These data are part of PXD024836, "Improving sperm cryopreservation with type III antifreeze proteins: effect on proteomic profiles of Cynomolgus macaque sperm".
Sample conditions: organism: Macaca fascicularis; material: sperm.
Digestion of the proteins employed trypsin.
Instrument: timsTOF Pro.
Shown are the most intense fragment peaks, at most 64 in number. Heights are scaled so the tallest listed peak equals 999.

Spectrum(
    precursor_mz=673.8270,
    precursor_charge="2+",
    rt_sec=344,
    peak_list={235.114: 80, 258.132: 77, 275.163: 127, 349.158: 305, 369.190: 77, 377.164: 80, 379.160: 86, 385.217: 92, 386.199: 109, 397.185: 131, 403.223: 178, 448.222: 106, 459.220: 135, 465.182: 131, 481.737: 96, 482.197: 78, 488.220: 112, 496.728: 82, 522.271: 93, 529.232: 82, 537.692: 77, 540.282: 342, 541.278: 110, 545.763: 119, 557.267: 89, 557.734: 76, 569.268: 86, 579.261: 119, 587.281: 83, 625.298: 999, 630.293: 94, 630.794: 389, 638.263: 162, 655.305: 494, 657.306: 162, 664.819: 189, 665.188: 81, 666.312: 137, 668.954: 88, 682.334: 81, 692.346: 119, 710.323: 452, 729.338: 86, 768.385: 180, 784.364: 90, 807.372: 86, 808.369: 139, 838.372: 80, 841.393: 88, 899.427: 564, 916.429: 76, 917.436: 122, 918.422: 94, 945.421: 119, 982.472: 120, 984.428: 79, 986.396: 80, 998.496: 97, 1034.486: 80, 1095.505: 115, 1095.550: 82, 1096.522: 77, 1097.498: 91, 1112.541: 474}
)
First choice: PHNVMIDHQQK
Match probability: 0.99
Runners-up: none found
Mods: none; Molecular formula: C57H91N19O17S; Mass error: -12.4 ppm; Intensity explained: 51%; Neutral mass: 1345.639 Da
Fragment assignments:
b2+	235.114
y2+	275.163
b3+	349.158
y3-H2O+	385.217
y3-NH3+	386.199
y3+	403.223
b4+	448.222
internal-VMID	459.220
y4-H2O+	522.271
y4+	540.282
b5+	579.261
y10++	625.298
y5+	655.305
precursor-H2O++	664.819
b6+	692.346
y6+	768.385
b7+	807.372
y7+	899.427
y8+	998.496
y9-NH3+	1095.505
y9+	1112.541